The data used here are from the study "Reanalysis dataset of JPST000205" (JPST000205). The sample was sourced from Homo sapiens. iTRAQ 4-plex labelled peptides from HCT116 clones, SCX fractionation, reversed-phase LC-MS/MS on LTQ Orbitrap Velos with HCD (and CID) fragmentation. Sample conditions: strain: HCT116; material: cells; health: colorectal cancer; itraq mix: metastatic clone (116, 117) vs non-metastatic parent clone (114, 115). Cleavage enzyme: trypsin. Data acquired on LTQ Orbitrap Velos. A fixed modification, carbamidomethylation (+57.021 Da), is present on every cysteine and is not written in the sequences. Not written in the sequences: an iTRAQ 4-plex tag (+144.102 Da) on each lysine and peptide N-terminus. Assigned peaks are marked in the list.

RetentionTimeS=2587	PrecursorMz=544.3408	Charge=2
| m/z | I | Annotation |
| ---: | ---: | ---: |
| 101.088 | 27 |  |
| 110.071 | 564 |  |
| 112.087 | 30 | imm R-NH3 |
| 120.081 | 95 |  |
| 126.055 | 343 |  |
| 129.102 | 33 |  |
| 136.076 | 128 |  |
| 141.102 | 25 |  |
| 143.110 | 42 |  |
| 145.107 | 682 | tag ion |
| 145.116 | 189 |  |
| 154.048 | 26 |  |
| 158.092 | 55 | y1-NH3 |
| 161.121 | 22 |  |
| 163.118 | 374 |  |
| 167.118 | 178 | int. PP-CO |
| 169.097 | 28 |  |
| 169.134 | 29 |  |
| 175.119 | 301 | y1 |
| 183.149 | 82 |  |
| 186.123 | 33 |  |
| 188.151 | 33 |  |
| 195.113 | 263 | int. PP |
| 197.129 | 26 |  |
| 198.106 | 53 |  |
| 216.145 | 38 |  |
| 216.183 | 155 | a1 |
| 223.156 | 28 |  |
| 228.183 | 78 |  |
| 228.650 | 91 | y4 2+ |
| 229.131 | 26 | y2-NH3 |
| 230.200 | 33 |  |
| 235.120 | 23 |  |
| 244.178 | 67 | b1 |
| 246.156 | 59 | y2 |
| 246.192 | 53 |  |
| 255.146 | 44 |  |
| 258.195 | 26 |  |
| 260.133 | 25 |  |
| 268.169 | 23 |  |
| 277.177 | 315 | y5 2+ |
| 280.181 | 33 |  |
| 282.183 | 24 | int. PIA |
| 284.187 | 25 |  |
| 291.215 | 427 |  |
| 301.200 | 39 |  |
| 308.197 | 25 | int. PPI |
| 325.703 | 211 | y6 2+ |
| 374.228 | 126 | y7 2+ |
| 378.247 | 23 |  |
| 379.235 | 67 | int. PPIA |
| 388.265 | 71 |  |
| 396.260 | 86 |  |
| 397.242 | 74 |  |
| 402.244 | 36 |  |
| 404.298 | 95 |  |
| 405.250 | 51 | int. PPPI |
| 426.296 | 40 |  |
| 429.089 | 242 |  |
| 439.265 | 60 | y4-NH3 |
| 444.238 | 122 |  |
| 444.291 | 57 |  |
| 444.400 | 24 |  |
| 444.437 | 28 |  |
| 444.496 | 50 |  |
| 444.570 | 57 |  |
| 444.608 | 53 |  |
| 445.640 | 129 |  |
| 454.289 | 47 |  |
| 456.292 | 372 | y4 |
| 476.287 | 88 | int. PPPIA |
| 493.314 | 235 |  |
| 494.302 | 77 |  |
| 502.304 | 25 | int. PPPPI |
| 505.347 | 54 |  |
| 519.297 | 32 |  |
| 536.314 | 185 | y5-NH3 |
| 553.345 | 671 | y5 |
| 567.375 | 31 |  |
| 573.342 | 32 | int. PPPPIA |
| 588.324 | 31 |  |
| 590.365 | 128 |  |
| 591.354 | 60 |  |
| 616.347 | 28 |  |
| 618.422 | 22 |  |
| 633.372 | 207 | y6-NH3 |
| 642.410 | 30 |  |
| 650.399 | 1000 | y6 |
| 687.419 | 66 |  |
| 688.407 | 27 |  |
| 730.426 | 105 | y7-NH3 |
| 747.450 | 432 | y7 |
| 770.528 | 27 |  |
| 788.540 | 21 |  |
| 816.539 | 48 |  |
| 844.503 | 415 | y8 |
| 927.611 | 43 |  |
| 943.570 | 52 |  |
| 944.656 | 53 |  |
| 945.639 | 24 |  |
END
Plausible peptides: {"VPPPPPIAR": "very strong, 99%"}
Formula: C49[13C]3H86N13[15N]O11
Calculated monoisotopic mass: 1086.6671 Da
Precursor mass error: -0.1 ppm
Cleavages seen: 7 of 8
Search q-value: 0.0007
Observed mass: 1086.667 Da
Order not fixed by the main ion series: P6-I7